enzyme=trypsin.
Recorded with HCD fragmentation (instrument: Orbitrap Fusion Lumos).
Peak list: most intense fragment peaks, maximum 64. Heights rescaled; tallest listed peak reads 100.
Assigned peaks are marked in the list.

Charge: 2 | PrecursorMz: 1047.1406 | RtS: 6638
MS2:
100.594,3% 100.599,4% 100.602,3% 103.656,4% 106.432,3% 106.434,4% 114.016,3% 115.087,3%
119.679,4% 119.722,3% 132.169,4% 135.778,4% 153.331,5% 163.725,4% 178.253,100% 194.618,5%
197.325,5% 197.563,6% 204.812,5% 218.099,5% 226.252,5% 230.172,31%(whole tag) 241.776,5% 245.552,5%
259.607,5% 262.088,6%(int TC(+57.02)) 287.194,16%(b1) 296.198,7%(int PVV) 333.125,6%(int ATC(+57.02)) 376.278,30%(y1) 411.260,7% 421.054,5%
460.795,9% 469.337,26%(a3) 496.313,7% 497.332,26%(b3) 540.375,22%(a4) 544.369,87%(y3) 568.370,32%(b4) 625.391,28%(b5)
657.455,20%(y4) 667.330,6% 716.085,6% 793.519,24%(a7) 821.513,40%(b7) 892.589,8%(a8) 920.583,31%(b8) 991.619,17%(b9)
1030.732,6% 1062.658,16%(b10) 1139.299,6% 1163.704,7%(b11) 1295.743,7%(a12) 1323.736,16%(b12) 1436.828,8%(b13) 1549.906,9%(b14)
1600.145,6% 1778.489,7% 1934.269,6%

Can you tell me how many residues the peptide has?
Residues: 17.

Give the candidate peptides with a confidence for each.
{"(+229.16)-GPLAGPVVAATC(+57.02)ILPAK(+229.16)": 0.99}

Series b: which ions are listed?
b1, b3, b4, b5, b7, b8, b9, b10, b11, b12, b13 and b14.

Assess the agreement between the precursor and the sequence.
Theoretical m/z = 1047.1315, thus error = +8.7 ppm.